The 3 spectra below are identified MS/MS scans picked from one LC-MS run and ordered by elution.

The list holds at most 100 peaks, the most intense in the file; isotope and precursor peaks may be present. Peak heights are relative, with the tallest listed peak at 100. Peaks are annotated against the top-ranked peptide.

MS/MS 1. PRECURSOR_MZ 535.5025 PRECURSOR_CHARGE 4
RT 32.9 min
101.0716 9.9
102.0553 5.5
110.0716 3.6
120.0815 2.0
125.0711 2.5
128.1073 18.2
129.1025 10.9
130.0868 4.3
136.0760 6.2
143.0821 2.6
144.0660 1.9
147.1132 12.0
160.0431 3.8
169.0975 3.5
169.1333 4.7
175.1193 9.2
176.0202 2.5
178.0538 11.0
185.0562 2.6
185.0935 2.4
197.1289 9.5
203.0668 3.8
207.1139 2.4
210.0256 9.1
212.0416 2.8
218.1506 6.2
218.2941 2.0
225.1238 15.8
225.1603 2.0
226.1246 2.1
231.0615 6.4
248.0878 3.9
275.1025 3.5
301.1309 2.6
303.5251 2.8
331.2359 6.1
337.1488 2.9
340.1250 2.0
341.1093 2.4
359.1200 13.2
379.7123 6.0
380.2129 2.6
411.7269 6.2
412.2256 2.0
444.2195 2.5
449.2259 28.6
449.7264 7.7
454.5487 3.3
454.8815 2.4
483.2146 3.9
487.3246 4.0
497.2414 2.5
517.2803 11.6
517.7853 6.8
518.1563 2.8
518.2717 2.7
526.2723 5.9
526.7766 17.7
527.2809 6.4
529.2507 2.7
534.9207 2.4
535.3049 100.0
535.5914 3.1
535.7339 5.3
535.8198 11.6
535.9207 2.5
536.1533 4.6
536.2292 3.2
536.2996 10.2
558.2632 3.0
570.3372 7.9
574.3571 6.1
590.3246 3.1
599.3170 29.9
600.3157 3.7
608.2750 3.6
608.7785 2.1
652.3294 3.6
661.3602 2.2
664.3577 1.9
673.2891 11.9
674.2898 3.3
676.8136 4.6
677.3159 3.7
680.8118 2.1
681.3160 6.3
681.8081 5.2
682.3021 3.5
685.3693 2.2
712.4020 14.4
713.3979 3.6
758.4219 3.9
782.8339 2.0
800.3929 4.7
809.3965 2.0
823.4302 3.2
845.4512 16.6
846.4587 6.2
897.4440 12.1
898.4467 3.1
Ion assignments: [(147.1132, "y1"), (673.2891, "b6"), (129.1025, "y1-H2O"), (218.1506, "y2"), (136.0760, "imm. Y"), (574.3571, "y6"), (331.2359, "y3"), (102.0553, "imm. E"), (676.8136, "y12(2+)"), (130.0868, "y1-NH3"), (487.3246, "y5"), (677.3159, "y12(2+) iso1"), (110.0716, "imm. H"), (608.2750, "b10(2+)"), (674.2898, "b6 iso1"), (558.2632, "b5"), (337.1488, "b6(2+)"), (444.2195, "b4"), (608.7785, "b10(2+) iso1")]
Peptide: TREGNDLYHEM(ox)SDSGVIAK via the M+1 peak - 0.99
Mods: oxidation on M11; Calculated mass: 2136.9746 Da; Explained intensity: 15%; Backbone bonds with an ion: 10 of 18; Measured neutral mass: 2137.981 Da (M+1 peak)

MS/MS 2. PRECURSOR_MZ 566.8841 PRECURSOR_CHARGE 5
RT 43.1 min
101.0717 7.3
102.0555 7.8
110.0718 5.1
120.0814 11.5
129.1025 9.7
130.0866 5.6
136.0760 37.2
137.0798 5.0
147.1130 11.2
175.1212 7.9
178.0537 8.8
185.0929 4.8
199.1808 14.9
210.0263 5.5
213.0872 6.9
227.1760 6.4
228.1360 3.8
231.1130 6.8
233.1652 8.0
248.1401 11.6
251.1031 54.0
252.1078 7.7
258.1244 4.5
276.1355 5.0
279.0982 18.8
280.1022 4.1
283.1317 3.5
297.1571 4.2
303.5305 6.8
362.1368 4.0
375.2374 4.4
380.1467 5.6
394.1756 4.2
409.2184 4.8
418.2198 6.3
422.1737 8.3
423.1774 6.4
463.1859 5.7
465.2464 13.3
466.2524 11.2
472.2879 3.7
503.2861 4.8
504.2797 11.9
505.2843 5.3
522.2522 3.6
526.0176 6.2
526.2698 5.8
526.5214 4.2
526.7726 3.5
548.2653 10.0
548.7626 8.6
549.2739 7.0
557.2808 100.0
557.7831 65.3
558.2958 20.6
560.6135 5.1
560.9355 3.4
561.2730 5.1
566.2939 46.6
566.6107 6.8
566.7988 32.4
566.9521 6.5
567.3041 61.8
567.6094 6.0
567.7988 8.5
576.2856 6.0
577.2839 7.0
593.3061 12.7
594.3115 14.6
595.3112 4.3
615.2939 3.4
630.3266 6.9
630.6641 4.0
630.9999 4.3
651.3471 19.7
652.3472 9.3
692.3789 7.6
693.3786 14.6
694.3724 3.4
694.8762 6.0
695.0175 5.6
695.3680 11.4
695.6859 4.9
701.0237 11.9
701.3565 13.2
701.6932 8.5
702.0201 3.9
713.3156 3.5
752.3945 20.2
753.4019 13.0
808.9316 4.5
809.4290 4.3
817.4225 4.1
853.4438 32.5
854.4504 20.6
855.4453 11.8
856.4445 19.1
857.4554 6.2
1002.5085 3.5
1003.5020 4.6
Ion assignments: [(136.0760, "imm. Y"), (199.1808, "a2"), (701.3565, "y19(3+) iso1"), (701.0237, "y19(3+)"), (147.1130, "y1"), (129.1025, "y1-H2O"), (701.6932, "y19(3+) iso2"), (102.0555, "imm. E"), (101.0717, "imm. Q"), (630.3266, "y17(3+)"), (227.1760, "b2"), (694.8762, "y12(2+)"), (130.0866, "y1-NH3"), (110.0718, "imm. H"), (137.0798, "imm. Y iso1"), (503.2861, "y5"), (808.9316, "y14(2+)"), (809.4290, "y14(2+) iso1"), (630.9999, "y17(3+) iso2"), (630.6641, "y17(3+) iso1"), (1002.5085, "y18(2+)"), (615.2939, "b5")]
Peptide: LINNC(cam)NPDSGQEVYHVHLHVLGGEK via the M+1 peak - 0.95
Mods: carbamidomethylation on C5; Calculated mass: 2828.3664 Da; Explained intensity: 16%; Backbone bonds with an ion: 9 of 24; Measured neutral mass: 2829.384 Da (M+1 peak)

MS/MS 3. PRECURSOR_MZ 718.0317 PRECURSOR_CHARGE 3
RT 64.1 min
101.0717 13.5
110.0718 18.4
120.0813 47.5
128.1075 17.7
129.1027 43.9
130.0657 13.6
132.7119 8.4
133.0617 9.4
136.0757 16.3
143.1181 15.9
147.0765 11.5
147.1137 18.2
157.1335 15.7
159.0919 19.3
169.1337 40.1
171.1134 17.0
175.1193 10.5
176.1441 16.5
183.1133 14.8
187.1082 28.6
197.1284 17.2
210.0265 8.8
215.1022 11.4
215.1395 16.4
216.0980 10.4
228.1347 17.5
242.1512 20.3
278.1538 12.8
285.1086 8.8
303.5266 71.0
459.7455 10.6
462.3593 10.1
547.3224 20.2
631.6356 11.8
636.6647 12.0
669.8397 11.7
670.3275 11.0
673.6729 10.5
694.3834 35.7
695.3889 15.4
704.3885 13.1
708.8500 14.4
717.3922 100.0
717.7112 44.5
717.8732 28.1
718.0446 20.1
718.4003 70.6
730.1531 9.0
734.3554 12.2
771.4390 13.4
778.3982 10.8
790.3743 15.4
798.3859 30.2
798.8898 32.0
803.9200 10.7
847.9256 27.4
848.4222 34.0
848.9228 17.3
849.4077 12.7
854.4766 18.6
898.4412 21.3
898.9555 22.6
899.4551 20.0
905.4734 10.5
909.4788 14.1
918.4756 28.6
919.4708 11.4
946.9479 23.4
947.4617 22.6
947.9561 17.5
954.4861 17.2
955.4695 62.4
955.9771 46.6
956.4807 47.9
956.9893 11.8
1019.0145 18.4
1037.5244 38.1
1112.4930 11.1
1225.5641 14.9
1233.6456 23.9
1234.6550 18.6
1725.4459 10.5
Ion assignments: [(955.4695, "y16(2+)"), (956.4807, "y16(2+) iso2"), (955.9771, "y16(2+) iso1"), (129.1027, "y1-H2O"), (848.4222, "y14(2+) iso1"), (798.8898, "y13(2+) iso1"), (798.3859, "y13(2+)"), (847.9256, "y14(2+)"), (946.9479, "y16-NH3(2+)"), (898.4412, "y15(2+)"), (242.1512, "b3"), (147.1137, "y1"), (848.9228, "y14(2+) iso2"), (1225.5641, "y10"), (909.4788, "b9-NH3"), (101.0717, "a2"), (278.1538, "y2"), (734.3554, "y12(2+)"), (956.9893, "y16(2+) iso3"), (669.8397, "y11(2+)"), (1112.4930, "y9")]
Peptide: AGINTVQELITKTEEDMMK via the M+1 peak - 0.99
Mods: none; Calculated mass: 2150.0599 Da; Explained intensity: 29%; Backbone bonds with an ion: 10 of 18; Measured neutral mass: 2151.073 Da (M+1 peak)

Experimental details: The sample derives from Cohnella sp. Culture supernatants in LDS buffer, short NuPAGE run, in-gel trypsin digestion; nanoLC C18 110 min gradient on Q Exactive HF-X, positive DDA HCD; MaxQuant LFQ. Sample conditions: strain: 56 VKM B-36720; genome: JAZDQE000000000; material: culture supernatant (secretome); extract: in-gel tryptic digest. Protease: trypsin. Fragment ions were generated by HCD.